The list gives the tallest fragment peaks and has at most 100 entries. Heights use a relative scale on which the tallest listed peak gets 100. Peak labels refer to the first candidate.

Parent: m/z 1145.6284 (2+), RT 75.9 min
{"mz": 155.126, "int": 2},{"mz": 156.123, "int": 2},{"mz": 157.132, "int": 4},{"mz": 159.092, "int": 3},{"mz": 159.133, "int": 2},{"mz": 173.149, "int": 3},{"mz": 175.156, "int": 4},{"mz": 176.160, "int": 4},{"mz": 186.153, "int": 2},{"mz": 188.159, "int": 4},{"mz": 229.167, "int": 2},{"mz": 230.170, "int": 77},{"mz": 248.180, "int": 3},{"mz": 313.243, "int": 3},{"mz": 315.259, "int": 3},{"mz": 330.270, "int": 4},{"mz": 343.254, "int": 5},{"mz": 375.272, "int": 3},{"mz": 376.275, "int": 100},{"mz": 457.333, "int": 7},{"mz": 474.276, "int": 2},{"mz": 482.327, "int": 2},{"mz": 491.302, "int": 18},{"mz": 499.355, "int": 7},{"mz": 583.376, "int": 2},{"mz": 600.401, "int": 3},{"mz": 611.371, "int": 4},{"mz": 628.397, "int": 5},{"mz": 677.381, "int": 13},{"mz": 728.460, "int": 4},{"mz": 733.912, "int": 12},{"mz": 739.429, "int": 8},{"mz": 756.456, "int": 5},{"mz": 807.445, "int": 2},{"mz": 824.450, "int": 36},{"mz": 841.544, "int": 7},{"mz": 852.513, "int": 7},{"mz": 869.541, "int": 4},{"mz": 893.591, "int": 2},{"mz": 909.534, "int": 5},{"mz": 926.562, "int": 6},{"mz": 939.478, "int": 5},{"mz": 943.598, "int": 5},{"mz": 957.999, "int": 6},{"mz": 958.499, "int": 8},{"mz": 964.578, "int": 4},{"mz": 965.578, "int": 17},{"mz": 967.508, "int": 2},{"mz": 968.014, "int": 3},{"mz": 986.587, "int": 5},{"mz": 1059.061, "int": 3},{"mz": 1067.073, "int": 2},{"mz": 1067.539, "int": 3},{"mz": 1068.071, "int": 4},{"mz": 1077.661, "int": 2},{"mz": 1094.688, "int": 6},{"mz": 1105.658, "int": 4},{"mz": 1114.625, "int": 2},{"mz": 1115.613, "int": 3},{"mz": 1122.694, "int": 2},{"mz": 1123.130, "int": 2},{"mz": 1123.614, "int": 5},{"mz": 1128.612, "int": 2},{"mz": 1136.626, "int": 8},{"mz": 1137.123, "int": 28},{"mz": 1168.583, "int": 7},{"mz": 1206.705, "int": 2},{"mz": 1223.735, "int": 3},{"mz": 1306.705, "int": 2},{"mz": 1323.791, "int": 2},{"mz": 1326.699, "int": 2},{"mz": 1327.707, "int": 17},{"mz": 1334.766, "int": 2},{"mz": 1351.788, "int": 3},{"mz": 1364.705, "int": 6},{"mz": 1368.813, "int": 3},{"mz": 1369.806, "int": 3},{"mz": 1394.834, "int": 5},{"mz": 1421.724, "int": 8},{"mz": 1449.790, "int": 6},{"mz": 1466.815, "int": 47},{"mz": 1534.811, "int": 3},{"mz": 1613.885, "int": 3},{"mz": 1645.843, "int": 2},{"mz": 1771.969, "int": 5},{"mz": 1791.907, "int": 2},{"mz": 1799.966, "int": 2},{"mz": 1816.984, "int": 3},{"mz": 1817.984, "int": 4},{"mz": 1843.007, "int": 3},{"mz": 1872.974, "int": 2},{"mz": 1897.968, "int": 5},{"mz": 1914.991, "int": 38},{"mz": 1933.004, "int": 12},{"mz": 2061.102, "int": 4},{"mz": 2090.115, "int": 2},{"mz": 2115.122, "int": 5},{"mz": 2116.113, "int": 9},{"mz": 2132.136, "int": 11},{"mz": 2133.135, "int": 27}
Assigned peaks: imm(W) 159.092 | tag ion 230.170 | a1 315.259 | b1 343.254 | y1 376.275 | y2-NH3 474.276 | b2-NH3 482.327 | y2 491.302 | b2 499.355 | a3 600.401 | b3-NH3 611.371 | b3 628.397 | y3 677.381 | a4 728.460 | b11²⁺ 733.912 | b4-NH3 739.429 | b4 756.456 | b12²⁺ 807.445 | y4 824.450 | a5 841.544 | b5-NH3 852.513 | b5 869.541 | b6-NH3 909.534 | b6 926.562 | y5 939.478 | b14²⁺ 957.999 | b14²⁺+i 958.499 | y6 1067.539 | b8-NH3 1105.658 | p-H2O²⁺ 1136.626 | p-NH3²⁺ 1137.123 | y7 1168.583 | b9-NH3 1206.705 | b9 1223.735 | a10 1323.791 | b10-NH3 1334.766 | b10 1351.788 | y9 1364.705 | y10 1421.724 | b11-NH3 1449.790 | b11 1466.815 | y11 1534.811 | b12 1613.885 | y12-NH3 1645.843 | a13 1771.969 | y13 1791.907 | b13 1799.966 | b14-NH3 1897.968 | b14 1914.991
Possible sequences:
  [TMT6plex]-LREQLGPVTQDFWDK[TMT6plex] - 99%
Mods: a TMT 6/10/11-plex tag on the N-terminus and a TMT 6/10/11-plex tag on K15 | Formula: C99[13C]8H166N24[15N]2O29 | Theoretical neutral mass: 2289.2523 Da | Intensity explained: 70% | Bonds covered: 13 of 14 | Protein: Apolipoprotein A-I (APOA1, A0A9L0RR06) | Position in protein: 83-97 | Organism: Equus caballus | Neutral mass: 2289.242 Da

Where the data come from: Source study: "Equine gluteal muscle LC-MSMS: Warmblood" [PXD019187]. The analysed material came from Equus caballus. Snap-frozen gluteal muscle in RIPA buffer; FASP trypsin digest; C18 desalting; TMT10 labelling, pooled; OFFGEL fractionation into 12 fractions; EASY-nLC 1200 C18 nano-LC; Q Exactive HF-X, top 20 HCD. Conditions of this sample: strain: Warmblood; material: gluteus medius muscle; mixed groups: myofibrillar myopathy and control horses in one TMT10 set; extract: RIPA buffer protein extract, tryptic peptides. Cleavage enzyme: trypsin.